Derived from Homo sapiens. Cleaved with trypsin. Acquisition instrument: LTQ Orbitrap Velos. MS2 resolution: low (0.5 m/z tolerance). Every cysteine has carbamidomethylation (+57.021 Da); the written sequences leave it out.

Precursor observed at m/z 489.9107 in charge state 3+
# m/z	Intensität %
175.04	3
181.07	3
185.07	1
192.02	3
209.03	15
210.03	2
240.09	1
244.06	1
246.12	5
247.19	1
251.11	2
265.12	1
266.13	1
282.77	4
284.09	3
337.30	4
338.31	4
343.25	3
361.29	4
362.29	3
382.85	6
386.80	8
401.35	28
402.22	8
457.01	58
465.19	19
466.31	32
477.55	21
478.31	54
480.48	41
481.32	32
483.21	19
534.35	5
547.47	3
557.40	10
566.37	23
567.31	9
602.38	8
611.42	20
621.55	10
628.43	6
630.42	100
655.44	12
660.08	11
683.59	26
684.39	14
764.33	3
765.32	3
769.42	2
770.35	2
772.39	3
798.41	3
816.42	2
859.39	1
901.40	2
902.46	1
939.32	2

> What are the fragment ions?
175.04 is y1 | 181.07 is a2 | 209.03 is b2 | 284.09 is b5^2 | 337.30 is b3 | 386.80 is y6^2 | 401.35 is y3 | 402.22 is y3 13C | 466.31 is b4 | 534.35 is b9^2 | 557.40 is y9-H2O^2 | 566.37 is y9^2 | 621.55 is y10-H2O^2 | 630.42 is y10^2 | 772.39 is y6 | 901.40 is y7 | 939.32 is b8

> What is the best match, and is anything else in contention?
AHKETENEKPER
P(correct): 99%